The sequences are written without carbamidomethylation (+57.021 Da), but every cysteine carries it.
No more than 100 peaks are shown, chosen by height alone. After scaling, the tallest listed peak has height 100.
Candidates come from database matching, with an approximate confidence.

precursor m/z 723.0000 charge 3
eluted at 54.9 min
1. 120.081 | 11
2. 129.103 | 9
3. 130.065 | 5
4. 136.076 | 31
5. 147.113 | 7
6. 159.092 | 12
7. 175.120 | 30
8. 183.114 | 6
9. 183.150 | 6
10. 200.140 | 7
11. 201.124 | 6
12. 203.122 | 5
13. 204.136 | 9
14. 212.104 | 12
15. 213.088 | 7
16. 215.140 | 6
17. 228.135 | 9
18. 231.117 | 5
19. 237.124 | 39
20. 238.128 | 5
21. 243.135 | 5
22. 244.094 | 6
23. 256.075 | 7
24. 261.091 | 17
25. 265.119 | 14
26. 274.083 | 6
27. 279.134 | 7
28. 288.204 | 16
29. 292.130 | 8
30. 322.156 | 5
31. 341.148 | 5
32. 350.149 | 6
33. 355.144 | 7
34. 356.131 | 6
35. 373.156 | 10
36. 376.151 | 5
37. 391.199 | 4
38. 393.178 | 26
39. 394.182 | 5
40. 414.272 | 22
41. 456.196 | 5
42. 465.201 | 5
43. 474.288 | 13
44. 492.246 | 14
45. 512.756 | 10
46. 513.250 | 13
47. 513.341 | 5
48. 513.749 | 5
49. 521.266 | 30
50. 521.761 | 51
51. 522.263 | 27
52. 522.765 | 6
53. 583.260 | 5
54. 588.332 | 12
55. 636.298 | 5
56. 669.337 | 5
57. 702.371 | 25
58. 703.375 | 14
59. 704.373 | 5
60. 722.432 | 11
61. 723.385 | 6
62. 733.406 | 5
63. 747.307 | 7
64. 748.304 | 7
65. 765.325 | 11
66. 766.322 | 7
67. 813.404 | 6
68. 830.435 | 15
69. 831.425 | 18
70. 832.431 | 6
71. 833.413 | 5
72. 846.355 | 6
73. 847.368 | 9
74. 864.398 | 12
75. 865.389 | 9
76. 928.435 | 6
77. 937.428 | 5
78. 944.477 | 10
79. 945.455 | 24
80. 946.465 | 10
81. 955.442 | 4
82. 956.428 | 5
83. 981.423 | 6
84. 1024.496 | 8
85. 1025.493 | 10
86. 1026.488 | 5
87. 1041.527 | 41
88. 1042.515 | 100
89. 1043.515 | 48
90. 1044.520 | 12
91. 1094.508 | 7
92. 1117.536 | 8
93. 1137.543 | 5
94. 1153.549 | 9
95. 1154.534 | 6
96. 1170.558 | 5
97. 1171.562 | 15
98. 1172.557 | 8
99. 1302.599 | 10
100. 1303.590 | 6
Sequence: TYQVCNVMEPN[+0.9840]QNNWLR
Estimated confidence: 80%
Close rivals: TYQVCNVMEPNQ[+0.9840]NNWLR (prob. 20%)
Protein match: Ephrin type-A receptor 6 (EPHA6, Q9UF33) | Location: 72-88 | Observed mass: 2165.978 Da
Annotation, taking the likeliest candidate:
imm. Y	136.076
imm. W	159.092
y1	175.120
internal QV-CO	200.140
internal VM-CO	203.122
internal PN[+0.9840]	213.088
internal QV	228.135
internal VM	231.117
a2	237.124
a2 M+1	238.128
internal N[+0.9840]Q	244.094
internal ME	261.091
b2	265.119
y2	288.204
internal YQ	292.130
internal PN[+0.9840]Q	341.148
b3-NH3	376.151
internal YQV	391.199
b3	393.178
b3 M+1	394.182
y3	474.288
b4	492.246
y8-NH3²⁺	513.250
y8-NH3²⁺ M+1	513.749
y8²⁺	521.761
y8²⁺ M+1	522.263
y8²⁺ M+2	522.765
y4	588.332
y5	702.371
y5 M+1	703.375
y5 M+2	704.373
y6-NH3	813.404
y6	830.435
b7-H2O	847.368
b7	865.389
y7-NH3	928.435
y7	945.455
y7 M+1	946.465
y8-NH3	1025.493
y8-NH3 M+1	1026.488
y8	1042.515
y8 M+1	1043.515
y8 M+2	1044.520
y9-H2O	1153.549
y9-NH3	1154.534
y9	1171.562
y9 M+1	1172.557
y10	1302.599

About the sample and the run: Biological source: Homo sapiens. Fragmentation: HCD.